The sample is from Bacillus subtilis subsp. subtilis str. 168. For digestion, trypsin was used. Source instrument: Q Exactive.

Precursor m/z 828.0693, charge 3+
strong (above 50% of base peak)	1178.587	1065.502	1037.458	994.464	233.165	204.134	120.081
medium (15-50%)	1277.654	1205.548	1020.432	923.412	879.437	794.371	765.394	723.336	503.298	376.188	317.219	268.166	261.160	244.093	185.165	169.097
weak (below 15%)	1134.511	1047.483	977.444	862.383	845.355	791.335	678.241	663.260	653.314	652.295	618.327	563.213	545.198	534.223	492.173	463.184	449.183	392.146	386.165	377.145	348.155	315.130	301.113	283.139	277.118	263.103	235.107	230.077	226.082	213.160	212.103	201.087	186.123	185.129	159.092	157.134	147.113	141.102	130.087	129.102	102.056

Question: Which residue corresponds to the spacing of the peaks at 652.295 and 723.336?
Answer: It works out to 71.041, which fits alanine (A) (residue mass 71.037).

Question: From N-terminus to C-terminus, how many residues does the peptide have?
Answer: 22 residues in total.

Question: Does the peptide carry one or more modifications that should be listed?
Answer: Yes. Modification(s): deamidation on N15.

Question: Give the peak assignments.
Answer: 147.113 is y1 +K, 204.134 is y2 +G, 317.219 is y3 +I, 503.298 is y4 +W, 618.327 is y5 +D, 765.394 is y6 +F, 879.437 is y7 +N, 994.464 is y8 +N[Deamidated], 1065.502 is y9 +A, 1178.587 is y10 +I, 1277.654 is y11 +V, 261.160 is b2 +FL, 376.188 is b3 +D, 652.295 is b5 +FE, 723.336 is b6 +A, 794.371 is b7 +A, 923.412 is b8 +E, 1037.458 is b9 +N, 1134.511 is b10 +P, 1205.548 is b11 +A, 129.102 is y1-H2O, 130.087 is y1-NH3, 186.123 is y2-H2O, 977.444 is y8-NH3, 1047.483 is y9-H2O, 1020.432 is b9-NH3, 233.165 is a2, 141.102 is int(PA-CO), 157.134 is int(IA-CO), 169.097 is int(PA), 185.129 is int(IA), 185.165 is int(VI-CO), 201.087 is int(EA), 212.103 is int(NP), 213.160 is int(VI), 226.082 is int(EN-H2O), 230.077 is int(N[Deamidated]N), 235.107 is int(DF-CO), 244.093 is int(EN), 263.103 is int(DF), 268.166 is int(PAV), 277.118 is int(FE), 283.139 is int(NPA), 301.113 is int(AN[Deamidated]N), 315.130 is int(AEN), 348.155 is int(FEA), 377.145 is int(N[Deamidated]NF), 386.165 is int(AAEN), 392.146 is int(DFE), 449.183 is int(FDW), 463.184 is int(DFEA), 492.173 is int(N[Deamidated]NFD), 102.056 is immonium E, 120.081 is immonium F, 159.092 is immonium W

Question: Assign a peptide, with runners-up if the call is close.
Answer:
1. FLDFEAAENPAVIAN[Deamidated]NFDWIGK [95%]

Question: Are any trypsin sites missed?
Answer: No.

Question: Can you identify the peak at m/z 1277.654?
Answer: The signal at m/z 1277.654 corresponds to y11, namely the last 11 residues (VIANNFDWIGK), charge 1+.